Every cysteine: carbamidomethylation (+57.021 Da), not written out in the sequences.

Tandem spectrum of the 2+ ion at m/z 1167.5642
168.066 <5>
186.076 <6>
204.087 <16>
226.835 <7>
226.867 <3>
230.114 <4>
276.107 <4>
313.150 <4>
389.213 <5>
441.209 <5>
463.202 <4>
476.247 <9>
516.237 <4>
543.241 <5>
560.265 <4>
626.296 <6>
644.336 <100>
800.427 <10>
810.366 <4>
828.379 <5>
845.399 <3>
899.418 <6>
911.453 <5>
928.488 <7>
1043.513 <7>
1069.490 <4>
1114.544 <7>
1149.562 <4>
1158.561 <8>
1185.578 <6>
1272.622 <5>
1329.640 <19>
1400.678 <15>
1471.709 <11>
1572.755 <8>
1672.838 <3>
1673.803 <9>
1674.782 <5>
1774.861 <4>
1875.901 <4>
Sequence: QTTQTTTTAAGSAADQGVPASGQGK
Confidence in the match: very strong
Runners-up: none
Chemical formula: C93H156N30O40
Calculated mass: 2333.1095 Da
Matched intensity: 75%
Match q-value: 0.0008
Species: Escherichia coli
Observed mass: 2333.114 Da
Peptide ends: one end was not made by the enzyme
Stretches of unproven order: Q1-T2, T3-Q4, G17-V18, P19-A20, G22-K25
Matched peaks: 230.114 -> b2 | 313.150 -> b3-18 | 389.213 -> y4 | 441.209 -> b4-18 | 476.247 -> y5 | 543.241 -> b5-17 | 560.265 -> b5 | 644.336 -> y7 | 800.427 -> y9 | 845.399 -> b8-18 | 911.453 -> y10-17 | 928.488 -> y10 | 1043.513 -> y11 | 1114.544 -> y12 | 1158.561 -> precursor-18^2 | 1185.578 -> y13 | 1272.622 -> y14 | 1329.640 -> y15 | 1400.678 -> y16 | 1471.709 -> y17 | 1572.755 -> y18 | 1673.803 -> y19 | 1774.861 -> y20 | 1875.901 -> y21

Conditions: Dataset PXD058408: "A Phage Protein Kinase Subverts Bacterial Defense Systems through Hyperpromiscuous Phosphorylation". The sample was obtained from Escherichia coli. The study asks how the T7 phage kinase (T7K, gene 0.7) counteracts bacterial defences, using phosphoproteomics of E. coli infected with wild-type T7 and kinase mutants, other phages, or carrying defence systems. The design includes uninfected controls, kinase knockout and catalytic-dead T7 mutants, time courses, and three biological replicates per infection state. Recorded for this sample: material: cells. Digestion protease: trypsin. Which fragmentation method? HCD.